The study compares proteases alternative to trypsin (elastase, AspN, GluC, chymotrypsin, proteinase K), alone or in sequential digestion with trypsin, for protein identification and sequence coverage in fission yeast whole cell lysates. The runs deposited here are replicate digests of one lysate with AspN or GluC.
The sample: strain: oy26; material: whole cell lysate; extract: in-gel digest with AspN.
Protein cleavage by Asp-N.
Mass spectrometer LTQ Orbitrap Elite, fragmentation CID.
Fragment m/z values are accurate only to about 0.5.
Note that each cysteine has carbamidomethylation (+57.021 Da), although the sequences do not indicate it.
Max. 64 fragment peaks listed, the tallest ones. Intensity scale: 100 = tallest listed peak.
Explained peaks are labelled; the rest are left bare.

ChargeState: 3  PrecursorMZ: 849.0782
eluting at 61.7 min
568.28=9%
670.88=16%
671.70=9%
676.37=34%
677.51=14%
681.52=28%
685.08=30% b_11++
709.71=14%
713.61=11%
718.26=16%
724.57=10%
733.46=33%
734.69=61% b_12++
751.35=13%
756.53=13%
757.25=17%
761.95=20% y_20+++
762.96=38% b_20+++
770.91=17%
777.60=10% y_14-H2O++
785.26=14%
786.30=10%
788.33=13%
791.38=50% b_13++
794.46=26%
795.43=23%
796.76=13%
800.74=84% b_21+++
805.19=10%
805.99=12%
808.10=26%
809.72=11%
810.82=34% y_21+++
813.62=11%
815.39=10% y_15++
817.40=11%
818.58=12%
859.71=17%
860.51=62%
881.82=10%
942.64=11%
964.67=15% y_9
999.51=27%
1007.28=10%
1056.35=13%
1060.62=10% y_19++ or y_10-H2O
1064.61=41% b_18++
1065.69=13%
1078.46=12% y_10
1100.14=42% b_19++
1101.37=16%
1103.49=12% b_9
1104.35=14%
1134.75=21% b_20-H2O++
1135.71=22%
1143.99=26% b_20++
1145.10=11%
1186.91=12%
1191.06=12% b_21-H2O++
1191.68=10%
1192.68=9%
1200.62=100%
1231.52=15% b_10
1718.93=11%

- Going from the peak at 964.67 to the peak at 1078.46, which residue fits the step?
  Gap 113.79: asparagine (N), residue mass 114.04.

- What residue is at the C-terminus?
  Glutamine, Q.

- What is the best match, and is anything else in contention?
  DFYYRDGGEQHVNHPKAIASLQ
Confidence: firm, 99%
Could also be: -

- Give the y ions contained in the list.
  y9, y10, y15, y20 and y21.

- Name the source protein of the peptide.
  Glutamate synthase [NADH] (glt1, Q9C102), residues 866 to 887.

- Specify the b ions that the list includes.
  b9, b10, b11, b12, b13, b18, b19, b20 and b21.

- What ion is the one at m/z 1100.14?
  You are looking at b_19++ at m/z 1100.14, which corresponds to the first 19 residues (DFYYRDGGEQHVNHPKAIA), charge 2+.